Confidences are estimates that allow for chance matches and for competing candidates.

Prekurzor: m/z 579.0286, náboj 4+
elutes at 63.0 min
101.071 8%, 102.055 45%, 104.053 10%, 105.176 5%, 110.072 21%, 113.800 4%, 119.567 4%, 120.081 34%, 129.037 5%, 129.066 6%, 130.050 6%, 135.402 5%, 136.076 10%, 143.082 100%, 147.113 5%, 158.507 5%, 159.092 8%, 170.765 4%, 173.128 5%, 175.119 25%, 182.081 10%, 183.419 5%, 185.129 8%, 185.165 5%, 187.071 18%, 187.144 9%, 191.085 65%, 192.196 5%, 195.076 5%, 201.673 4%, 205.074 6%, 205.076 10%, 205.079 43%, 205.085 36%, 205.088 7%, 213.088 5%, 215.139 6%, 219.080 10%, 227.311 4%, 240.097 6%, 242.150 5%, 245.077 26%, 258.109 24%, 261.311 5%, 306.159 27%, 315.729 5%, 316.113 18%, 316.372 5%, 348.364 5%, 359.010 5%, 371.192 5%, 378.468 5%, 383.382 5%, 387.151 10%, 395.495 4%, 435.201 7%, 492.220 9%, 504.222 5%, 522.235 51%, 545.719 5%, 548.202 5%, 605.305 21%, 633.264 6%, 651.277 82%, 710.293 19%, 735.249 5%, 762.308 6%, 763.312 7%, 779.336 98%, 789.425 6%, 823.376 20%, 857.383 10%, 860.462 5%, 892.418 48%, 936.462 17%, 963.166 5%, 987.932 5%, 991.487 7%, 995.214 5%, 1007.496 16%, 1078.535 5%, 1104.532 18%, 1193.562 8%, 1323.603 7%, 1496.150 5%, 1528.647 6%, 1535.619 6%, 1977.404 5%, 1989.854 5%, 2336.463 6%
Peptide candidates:
1) SMPHQEILAADEVLQESEMR: 0.99
Mass error: +3.3 ppm
Explained intensity: 68%
Bonds covered: 15 of 19
Protein match: Zinc finger protein 148 (ZNF148, Q9UQR1)
Location: 51-70
Organism: Homo sapiens
Measured neutral mass: 2312.085 Da
Order not fixed by the main ion series: S1-M2, P3-E6
Annotated peaks:
imm(Q)	101.071
imm(E)	102.055
imm(M)	104.053
imm(H)	110.072
internal-AA	143.082
y1	175.119
internal-LA	185.129
internal-AD	187.071
a2	191.085
b2	219.080
internal-QE-H2O	240.097
internal-LQ	242.150
internal-DE	245.077
internal-QE	258.109
y2	306.159
internal-ADE	316.113
internal-QEI	371.192
internal-AADE	387.151
y3	435.201
internal-PHQE	492.220
y4-H2O	504.222
y4	522.235
internal-PHQEI	605.305
y5-H2O	633.264
y5	651.277
b6	710.293
y6-NH3	762.308
y6	779.336
b7	823.376
y7	892.418
b8	936.462
y8	991.487
b9	1007.496
b10	1078.535
y19-H2O(2+)	1104.532
b11	1193.562

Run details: Species sampled: Homo sapiens. Sample conditions: strain: U2OS; material: cells; method: Q Exactive HF; fraction: F1. Peptides were produced with trypsin as the protease. MS/MS fragmentation: HCD.